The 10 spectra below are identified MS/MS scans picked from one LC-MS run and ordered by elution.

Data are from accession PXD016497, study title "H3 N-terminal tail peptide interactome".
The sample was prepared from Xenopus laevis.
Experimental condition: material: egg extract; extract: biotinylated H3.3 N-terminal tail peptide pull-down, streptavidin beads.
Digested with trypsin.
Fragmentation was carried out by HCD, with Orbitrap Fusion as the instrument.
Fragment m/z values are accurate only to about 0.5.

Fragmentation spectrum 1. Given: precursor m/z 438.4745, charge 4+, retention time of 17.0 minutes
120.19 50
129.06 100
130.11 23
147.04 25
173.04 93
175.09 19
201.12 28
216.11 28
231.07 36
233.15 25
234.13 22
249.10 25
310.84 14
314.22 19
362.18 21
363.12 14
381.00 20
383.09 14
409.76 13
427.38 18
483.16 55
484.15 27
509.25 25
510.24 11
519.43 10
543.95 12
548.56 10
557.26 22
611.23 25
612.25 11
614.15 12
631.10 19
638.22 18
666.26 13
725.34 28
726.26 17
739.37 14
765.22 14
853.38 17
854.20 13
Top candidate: KHPDTSVNFSEFSKK
Est. probability: 99%
Calculated mass: 1749.8686 Da; Bond coverage: 7 of 14
Peaks accounted for: 129.06 y1-H2O | 120.19 immonium F | 725.34 y6 | 509.25 y4 | 249.10 b2-NH3 | 147.04 y1 | 557.26 b10++ | 362.18 y3 | 638.22 y5 | 726.26 y6 iso1 | 383.09 b7++ | 765.22 b7 | 666.26 b6 | 510.24 y4 iso1

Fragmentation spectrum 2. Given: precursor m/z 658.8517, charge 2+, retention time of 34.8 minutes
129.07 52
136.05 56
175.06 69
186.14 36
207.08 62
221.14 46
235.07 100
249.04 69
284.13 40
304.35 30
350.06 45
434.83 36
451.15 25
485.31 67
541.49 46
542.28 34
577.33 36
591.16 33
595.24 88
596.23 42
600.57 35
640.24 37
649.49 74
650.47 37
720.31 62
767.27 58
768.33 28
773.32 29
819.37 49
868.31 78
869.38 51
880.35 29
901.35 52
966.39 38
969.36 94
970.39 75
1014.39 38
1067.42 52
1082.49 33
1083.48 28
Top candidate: YALTTGDHGIIR
Est. probability: 99%
Calculated mass: 1315.6884 Da; Bond coverage: 6 of 11
Peaks accounted for: 235.07 b2 | 969.36 y9 | 595.24 y5 | 868.31 y8 | 649.49 prec-H2O++ | 175.06 y1 | 485.31 y9++ | 207.08 a2 | 767.27 y7 | 869.38 y8 iso1 | 596.23 y5 iso1 | 577.33 y11++ or y5-H2O | 434.83 y8++ | 1082.49 y10 | 768.33 y7 iso1 | 1083.48 y10 iso1

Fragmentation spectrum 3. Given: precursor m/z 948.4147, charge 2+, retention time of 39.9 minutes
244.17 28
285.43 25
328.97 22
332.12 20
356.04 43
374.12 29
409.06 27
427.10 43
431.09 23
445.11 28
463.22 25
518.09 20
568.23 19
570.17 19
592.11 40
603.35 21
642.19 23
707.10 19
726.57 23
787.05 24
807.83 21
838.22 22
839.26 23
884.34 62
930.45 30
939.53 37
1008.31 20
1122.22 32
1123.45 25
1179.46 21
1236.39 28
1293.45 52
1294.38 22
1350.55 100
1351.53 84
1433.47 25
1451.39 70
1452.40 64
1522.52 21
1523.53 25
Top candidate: TSGGAATGGGGGGGLMDEMNAK
Est. probability: 99%
Calculated mass: 1894.8149 Da; Bond coverage: 13 of 21
Peaks accounted for: 1350.55 y15 | 1351.53 y15 iso1 | 1451.39 y16 | 1452.40 y16 iso1 | 1293.45 y14 | 427.10 b6-H2O | 356.04 b5-H2O | 592.11 y5 | 939.53 prec-H2O++ | 1122.22 y11 | 374.12 b5 | 1236.39 y13 | 445.11 b6 | 463.22 y4 | 1433.47 b18 | 642.19 b9-H2O | 726.57 y16++ | 838.22 y7 | 1294.38 y14 iso1 | 1179.46 y12 | 603.35 b8 | 1522.52 y17 | 518.09 a7 | 332.12 y3 | 1008.31 y9 | 707.10 y6

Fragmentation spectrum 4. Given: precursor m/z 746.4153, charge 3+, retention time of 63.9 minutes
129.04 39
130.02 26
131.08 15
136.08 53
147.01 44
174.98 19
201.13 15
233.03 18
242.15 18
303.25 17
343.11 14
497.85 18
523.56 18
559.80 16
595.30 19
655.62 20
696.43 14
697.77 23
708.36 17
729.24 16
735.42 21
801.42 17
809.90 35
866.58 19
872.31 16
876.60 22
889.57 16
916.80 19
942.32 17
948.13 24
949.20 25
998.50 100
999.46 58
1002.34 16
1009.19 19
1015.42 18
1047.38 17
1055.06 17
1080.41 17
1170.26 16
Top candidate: IQTYLQSTRPIIDLYEKR
Est. probability: 90%
Calculated mass: 2236.2216 Da; Bond coverage: 9 of 17
Peaks accounted for: 998.50 y16++ | 136.08 immonium Y | 809.90 y13++ | 948.13 y15++ | 174.98 y1 | 595.30 y4 | 866.58 y14++ | 242.15 b2 | 497.85 y12+++ | 303.25 y2 | 708.36 y5 | 729.24 b6-H2O | 343.11 b3

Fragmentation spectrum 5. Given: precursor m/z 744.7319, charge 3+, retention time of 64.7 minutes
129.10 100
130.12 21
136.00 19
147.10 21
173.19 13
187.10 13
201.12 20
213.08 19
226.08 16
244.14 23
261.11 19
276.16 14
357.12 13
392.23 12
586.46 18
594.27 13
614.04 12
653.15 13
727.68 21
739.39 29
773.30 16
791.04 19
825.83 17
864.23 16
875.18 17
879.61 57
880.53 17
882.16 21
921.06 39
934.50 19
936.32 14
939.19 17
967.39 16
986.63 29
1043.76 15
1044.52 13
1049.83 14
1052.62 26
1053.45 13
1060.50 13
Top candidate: KGLNADEISLRPAQSFLMNK
Est. probability: 99%
Calculated mass: 2231.1732 Da; Bond coverage: 9 of 19
Peaks accounted for: 129.10 y1-H2O | 921.06 b17++ | 739.39 y6 | 986.63 b18++ | 1052.62 y19++ | 244.14 y2-NH3 | 147.10 y1 | 791.04 b15++ | 261.11 y2 | 875.18 y15++ | 967.39 y17++ | 1043.76 b19++ or y19-H2O++ | 653.15 y11++ | 392.23 y3

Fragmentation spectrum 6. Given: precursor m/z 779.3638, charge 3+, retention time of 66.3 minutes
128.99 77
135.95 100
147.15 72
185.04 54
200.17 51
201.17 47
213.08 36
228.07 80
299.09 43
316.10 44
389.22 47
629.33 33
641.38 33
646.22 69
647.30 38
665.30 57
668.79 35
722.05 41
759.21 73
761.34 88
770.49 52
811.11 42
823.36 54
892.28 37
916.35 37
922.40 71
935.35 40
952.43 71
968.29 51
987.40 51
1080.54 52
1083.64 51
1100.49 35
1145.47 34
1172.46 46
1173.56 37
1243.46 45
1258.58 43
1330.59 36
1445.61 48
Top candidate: SREYQLNDSASYYLNDIER
Est. probability: 90%
Calculated mass: 2335.0717 Da; Bond coverage: 8 of 18
Peaks accounted for: 135.95 immonium Y | 759.21 y6 | 922.40 y7 | 646.22 y5 | 1445.61 y12 | 389.22 b6++ | 1172.46 y9 | 1243.46 y10 | 647.30 y5 iso1 | 1173.56 y9 iso1 | 1330.59 y11

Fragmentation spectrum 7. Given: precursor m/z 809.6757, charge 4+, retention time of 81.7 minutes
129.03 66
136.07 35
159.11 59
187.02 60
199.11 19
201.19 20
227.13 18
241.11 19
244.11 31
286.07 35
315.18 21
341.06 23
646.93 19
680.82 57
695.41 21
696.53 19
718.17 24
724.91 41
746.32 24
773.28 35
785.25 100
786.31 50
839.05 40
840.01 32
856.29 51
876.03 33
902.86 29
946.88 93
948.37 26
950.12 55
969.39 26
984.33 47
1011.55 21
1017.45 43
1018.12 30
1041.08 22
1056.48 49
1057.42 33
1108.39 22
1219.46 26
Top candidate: SVVLMSHLGRPDGVPMPDKYSLAPVAEELK
Est. probability: 90%
Calculated mass: 3234.6781 Da; Bond coverage: 12 of 29
Peaks accounted for: 785.25 y7 | 129.03 y1-H2O | 187.02 b2 | 159.11 a2 | 856.29 y8 | 786.31 y7 iso1 | 1056.48 y10 | 984.33 y27+++ | 1017.45 y28+++ | 724.91 b14++ | 839.05 b16++ | 773.28 b15++ | 136.07 immonium Y | 286.07 b3 | 1057.42 y10 iso1 | 902.86 y25+++ | 1219.46 y11 | 969.39 y9 | 646.93 b12++

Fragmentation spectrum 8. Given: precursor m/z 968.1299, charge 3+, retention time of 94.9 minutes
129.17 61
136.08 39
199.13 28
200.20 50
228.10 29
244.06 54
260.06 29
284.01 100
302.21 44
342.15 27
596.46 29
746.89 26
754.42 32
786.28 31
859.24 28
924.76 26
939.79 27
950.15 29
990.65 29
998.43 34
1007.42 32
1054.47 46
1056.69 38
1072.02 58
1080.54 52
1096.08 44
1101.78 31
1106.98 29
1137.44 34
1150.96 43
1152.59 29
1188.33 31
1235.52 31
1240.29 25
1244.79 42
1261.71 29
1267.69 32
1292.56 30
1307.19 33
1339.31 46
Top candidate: STLINTLFNTNFEEQETSHFESSVK
Est. probability: 90%
Calculated mass: 2901.3668 Da; Bond coverage: 6 of 24
Peaks accounted for: 129.17 y1-H2O | 1080.54 y18++ | 302.21 b3 | 1244.79 y21++ | 1137.44 y19++ | 1007.42 y17++ | 228.10 y2-H2O | 950.15 y16++ | 1261.71 y11-NH3

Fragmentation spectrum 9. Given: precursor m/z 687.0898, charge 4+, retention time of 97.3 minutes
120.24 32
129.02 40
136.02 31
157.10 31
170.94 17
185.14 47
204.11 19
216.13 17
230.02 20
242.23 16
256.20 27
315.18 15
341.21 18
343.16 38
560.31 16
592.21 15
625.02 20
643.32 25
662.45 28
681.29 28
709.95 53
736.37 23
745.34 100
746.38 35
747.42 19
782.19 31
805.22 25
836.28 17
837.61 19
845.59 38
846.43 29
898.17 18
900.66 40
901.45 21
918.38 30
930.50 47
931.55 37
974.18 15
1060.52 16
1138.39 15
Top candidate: VGFYVNTFQSIAGLEENFHKEMGK
Est. probability: 90%
Calculated mass: 2744.3268 Da; Bond coverage: 9 of 23
Peaks accounted for: 745.34 y13++ | 709.95 y12++ | 129.02 a2 or y1-H2O | 845.59 y15++ | 120.24 immonium F | 157.10 b2 | 136.02 immonium Y | 681.29 y11++ | 662.45 b6-H2O | 736.37 y13-H2O++ | 625.02 y10++ | 204.11 y2 | 560.31 y9++ | 592.21 y5 | 974.18 y17-H2O++

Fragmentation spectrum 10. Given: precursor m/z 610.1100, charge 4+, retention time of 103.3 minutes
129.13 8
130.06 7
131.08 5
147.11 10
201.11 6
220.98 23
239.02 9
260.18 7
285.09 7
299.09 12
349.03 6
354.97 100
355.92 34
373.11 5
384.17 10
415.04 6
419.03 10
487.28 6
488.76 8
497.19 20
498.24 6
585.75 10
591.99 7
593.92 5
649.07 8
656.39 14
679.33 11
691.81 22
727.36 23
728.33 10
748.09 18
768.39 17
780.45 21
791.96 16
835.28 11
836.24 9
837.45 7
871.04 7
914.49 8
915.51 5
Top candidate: RQVLLSASEAAEVILRVDNIIK
Est. probability: 99%
Calculated mass: 2436.4064 Da; Bond coverage: 15 of 21
Peaks accounted for: 354.97 y3-H2O | 355.92 y3-H2O iso1 | 727.36 y13++ | 691.81 y12++ | 497.19 b4 | 768.39 b7 | 791.96 y14++ | 656.39 y11++ | 679.33 b6-H2O | 835.28 y15++ | 147.11 y1 | 384.17 b3 | 914.49 y17++ | 591.99 y10++ | 285.09 b2 | 260.18 y2 | 871.04 y16++ | 498.24 b4 iso1 | 487.28 y4 | 373.11 y3